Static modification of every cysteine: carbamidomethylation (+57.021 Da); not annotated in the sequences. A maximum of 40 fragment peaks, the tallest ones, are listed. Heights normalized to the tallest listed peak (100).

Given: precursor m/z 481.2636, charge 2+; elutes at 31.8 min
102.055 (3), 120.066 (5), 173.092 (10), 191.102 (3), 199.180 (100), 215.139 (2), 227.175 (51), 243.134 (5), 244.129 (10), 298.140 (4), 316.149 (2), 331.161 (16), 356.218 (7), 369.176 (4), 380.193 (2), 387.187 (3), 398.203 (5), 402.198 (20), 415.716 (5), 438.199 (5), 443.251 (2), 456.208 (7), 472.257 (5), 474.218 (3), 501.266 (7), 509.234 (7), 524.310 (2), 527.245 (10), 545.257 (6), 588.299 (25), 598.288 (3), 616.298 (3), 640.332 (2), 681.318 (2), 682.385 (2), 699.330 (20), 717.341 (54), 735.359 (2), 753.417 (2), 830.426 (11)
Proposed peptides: {"LLESVASAAT": "high"}
Mods: none | Chemical formula: C41H72N10O16 | Calculated mass: 960.5128 Da | Mass error: -0.1 ppm | Matched intensity: 80% | Cleavages seen: 5 of 9 | Order not fixed by the main ion series: V5-A8
Assignments:
102.055 3 y1-H2O
120.066 5 y1
173.092 10 y2-H2O
191.102 3 y2
199.180 100 a2
215.139 2 int. LE-CO
227.175 51 b2
243.134 5 int. LE
244.129 10 y3-H2O
298.140 4 int. ESV-H2O
316.149 2 int. ESV
331.161 16 y4-H2O
356.218 7 b3
369.176 4 ?
380.193 2 ?
387.187 3 int. ESVA
398.203 5 ?
402.198 20 y5-H2O
415.716 5 ?
438.199 5 ?
443.251 2 b4
456.208 7 ?
472.257 5 prec-H2O 2+
474.218 3 ?
501.266 7 y6-H2O
509.234 7 ?
524.310 2 b5-H2O
527.245 10 ?
545.257 6 ?
588.299 25 y7-H2O
598.288 3 ?
616.298 3 ?
640.332 2 ?
681.318 2 ?
682.385 2 ?
699.330 20 ?
717.341 54 y8-H2O
735.359 2 y8
753.417 2 b8-H2O
830.426 11 y9-H2O

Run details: Recorded for this sample: run type: standard. Dissociation method: HCD. Source: synthetic peptides.